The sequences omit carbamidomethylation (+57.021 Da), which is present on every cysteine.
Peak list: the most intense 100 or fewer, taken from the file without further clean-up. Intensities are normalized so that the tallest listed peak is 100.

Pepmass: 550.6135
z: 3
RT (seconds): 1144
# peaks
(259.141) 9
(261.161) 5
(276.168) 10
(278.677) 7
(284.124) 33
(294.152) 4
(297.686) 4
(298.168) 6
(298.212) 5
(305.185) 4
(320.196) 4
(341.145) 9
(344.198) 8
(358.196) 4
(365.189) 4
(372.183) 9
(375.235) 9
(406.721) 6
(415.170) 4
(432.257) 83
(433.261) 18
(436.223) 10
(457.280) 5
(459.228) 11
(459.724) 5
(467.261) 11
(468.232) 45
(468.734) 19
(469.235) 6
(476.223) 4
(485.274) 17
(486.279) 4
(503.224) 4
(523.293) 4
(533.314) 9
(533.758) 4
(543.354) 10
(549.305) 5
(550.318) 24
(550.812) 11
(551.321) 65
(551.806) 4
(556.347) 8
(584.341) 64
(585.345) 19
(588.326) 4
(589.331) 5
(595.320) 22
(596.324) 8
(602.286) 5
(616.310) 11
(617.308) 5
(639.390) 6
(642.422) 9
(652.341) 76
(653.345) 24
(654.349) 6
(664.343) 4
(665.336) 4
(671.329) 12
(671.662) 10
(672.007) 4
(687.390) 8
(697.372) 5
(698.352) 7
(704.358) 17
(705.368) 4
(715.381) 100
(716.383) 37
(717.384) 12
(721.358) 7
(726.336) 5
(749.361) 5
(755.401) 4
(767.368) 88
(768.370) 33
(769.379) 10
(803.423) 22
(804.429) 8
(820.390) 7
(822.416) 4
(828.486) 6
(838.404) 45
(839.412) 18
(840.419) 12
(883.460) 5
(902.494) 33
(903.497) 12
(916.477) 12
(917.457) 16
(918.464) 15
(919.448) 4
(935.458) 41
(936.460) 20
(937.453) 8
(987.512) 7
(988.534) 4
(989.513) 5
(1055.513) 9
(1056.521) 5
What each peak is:
b7	715.381
y7	767.368
y4	432.257
y6	652.341
b6	584.341
y9^2	468.232
y8	838.404
y9	935.458
b7 13C	716.383
y7 13C	768.370
internal PAD	284.124
y6 13C	653.345
y5	595.320
y9 13C	936.460
y9^2 13C	468.734
b6 13C	585.345
y8 13C	839.412
y4 13C	433.261
b5	485.274
b7 13C2	717.384
y8 13C2	840.419
b5-H2O	467.261
y9-H2O^2	459.228
y7 13C2	769.379
y2	276.168
b11	1055.513
internal PADG	341.145
y2-NH3	259.141
y3	375.235
y5 13C	596.324
a6	556.347
a7	687.390
internal LVM	344.198
b7-NH3	698.352
y8-H2O	820.390
y9^2 13C2	469.235
y6 13C2	654.349
b8^2	406.721
b7-H2O	697.372
a5	457.280
b11 13C	1056.521
y7-H2O	749.361
y9-NH3^2	459.724
b7^2	358.196
y10^2	533.758
b5 13C	486.279
Peptide: AGDKLVMPADGYGVTR, probability 0.99
Theoretical neutral mass: 1648.8243 Da; Precursor error: -3.4 ppm; Matched intensity: 67%; Bonds covered: 10 of 15; From protein: Cys/Met metabolism PLP-dependent enzyme (MXAN_1955, Q1DAY0); Precursor neutral mass: 1648.819 Da; Order not shown by the fragments: A1-L5, T15-R16
Likely co-fragmented peptide: VVVVDDSIVR, 2+, precursor 550.82. Ions: b3 298.212, y5 589.331, y6 704.358, y7 803.423, y8 902.494

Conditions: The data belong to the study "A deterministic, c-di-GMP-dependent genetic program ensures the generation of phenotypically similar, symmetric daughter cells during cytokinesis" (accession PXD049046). Species: Myxococcus xanthus. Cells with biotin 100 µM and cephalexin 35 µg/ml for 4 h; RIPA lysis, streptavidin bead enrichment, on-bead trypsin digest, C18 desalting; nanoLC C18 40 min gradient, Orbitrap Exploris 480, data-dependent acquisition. Experimental condition: material: cells; treatment: biotin 100 µM and cephalexin 35 µg/ml; time: 4 h; medium: 1% CTT liquid medium; extract: streptavidin enrichment of biotinylated proteins, on-bead tryptic digest. Digest: trypsin. The instrument in this experiment was Orbitrap Exploris 480; ions were fragmented by HCD.